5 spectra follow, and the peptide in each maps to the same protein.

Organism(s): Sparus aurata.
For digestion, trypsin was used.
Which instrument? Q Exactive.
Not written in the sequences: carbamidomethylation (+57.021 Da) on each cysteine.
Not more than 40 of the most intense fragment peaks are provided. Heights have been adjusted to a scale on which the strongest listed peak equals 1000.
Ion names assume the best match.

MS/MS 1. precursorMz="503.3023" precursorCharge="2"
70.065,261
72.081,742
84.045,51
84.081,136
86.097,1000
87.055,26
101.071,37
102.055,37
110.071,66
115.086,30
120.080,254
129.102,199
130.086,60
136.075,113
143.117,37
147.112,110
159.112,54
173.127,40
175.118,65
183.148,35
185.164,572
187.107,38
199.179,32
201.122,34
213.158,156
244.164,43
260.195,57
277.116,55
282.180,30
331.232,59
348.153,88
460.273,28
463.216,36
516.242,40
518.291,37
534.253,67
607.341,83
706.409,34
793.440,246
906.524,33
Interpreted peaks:
147.112	y_1 +K
260.195	y_2 +I
331.232	y_3 +A
460.273	y_4 +E
607.341	y_5 +F
706.409	y_6 +V
793.440	y_7 +S
906.524	y_8 +L
213.158	b_2 +VL
129.102	y_1-H2O
130.086	y_1-NH3
282.180	b_3-H2O
185.164	a_2
159.112	internal SV-CO
173.127	internal LS-CO
187.107	internal SV
201.122	internal LS
277.116	internal FE
348.153	internal FEA
463.216	internal SVFE
72.081	immonium V
84.045	immonium E-H2O
84.081	immonium K-NH3
86.097	immonium L/I
102.055	immonium E
120.080	immonium F
Suggested sequence: VLSVFEAIK, probability 0.99

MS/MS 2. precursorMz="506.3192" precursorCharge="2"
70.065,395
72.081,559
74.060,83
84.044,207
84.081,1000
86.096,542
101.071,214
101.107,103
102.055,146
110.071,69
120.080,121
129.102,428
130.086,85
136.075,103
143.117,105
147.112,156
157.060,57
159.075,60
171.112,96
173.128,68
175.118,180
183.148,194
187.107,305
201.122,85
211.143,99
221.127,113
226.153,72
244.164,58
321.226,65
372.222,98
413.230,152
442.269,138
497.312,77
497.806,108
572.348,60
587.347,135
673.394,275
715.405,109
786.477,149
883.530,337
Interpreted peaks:
175.118	y_1 +R
572.348	y_5
673.394	y_6 +T
786.477	y_7 +I
883.530	y_8 +P
442.269	y_8++
226.153	b_2 +KP
321.226	b_3-H2O
101.107	a_1
497.312	prec-H2O++
497.806	prec-NH3++
143.117	internal GL-CO
171.112	internal GL
173.128	internal TV-CO
183.148	internal PI-CO
201.122	internal TV
211.143	internal PI
70.065	immonium P
72.081	immonium V
74.060	immonium T
84.044	immonium Q-NH3
84.081	immonium K-NH3
86.096	immonium L/I
101.071	immonium Q
Suggested sequence: KPITVQGLR, probability 0.99

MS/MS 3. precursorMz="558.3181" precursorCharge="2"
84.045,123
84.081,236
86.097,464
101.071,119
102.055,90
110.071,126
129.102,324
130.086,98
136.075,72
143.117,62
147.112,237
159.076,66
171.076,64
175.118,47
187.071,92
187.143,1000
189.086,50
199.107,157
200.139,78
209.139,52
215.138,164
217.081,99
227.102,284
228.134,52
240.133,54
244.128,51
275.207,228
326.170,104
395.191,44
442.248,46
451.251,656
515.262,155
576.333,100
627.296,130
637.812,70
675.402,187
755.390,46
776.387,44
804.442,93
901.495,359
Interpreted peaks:
147.112	y_1 +K
275.207	y_2 +K
576.333	y_5 +SVD
675.402	y_6 +V
804.442	y_7 +E
901.495	y_8 +P
451.251	y_8++
215.138	b_2 +TI
129.102	y_1-H2O
130.086	y_1-NH3
442.248	y_8-H2O++
187.143	a_2
199.107	internal PE-CO
227.102	internal PE
244.128	internal DK
326.170	internal PEV
627.296	internal PEVSVD
84.045	immonium E-H2O
84.081	immonium K-NH3
86.097	immonium L/I
102.055	immonium E
Suggested sequence: TIPEVSVDKK, probability 0.99

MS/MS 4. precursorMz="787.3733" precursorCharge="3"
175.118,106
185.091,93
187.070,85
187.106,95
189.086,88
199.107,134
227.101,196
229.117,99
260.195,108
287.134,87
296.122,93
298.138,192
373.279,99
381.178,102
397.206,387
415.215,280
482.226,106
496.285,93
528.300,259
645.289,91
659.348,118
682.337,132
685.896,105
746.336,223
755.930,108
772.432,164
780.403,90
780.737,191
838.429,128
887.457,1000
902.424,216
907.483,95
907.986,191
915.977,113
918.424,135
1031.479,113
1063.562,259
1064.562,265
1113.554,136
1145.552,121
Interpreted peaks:
381.178	y_3 +SM[Oxidation]K
482.226	y_4 +T
645.289	y_5 +Y
746.336	y_6 +T
902.424	y_8 +GV
496.285	b_4
659.348	b_5 +Y
772.432	b_6 +L
887.457	b_7 +D
1113.554	b_9 +PE
682.337	y_6-CH4SO
838.429	y_8-CH4SO
Suggested sequence: RPELYLDPESEEGVTYTSM[Oxidation]K, probability 0.99

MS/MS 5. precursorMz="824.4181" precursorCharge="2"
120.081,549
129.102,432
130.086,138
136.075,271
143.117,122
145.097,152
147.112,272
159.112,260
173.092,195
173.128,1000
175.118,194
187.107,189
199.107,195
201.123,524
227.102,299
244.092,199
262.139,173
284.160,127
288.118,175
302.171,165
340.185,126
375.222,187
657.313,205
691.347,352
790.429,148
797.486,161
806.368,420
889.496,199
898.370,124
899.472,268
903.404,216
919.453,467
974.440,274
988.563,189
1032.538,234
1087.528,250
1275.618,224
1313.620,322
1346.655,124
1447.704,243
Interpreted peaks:
147.112	y_1 +K
262.139	y_2 +D
375.222	y_3 +L
691.347	y_6 +CGV
806.368	y_7 +D
919.453	y_8 +L
1032.538	y_9 +L
1275.618	y_11 +DQ
1346.655	y_12 +A
1447.704	y_13 +T
201.123	b_2 +TV
302.171	b_3 +T
129.102	y_1-H2O
130.086	y_1-NH3
284.160	b_3-H2O
173.128	a_2
145.097	internal TA-CO
173.092	internal TA
244.092	internal DQ
288.118	internal TAD
Suggested sequence: TVTADQLLDCGVLDK, probability 0.99
Apparently also in the isolation window: SVFPELANNNEWAR, 2+, precursor 823.90. Ions: y_1 175.118, b_2 187.107, y_7 903.404, y_8 974.440, y_9 1087.528, y_11 1313.620

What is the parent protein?
Desmoplakin b (LOC115591463, A0A671W225).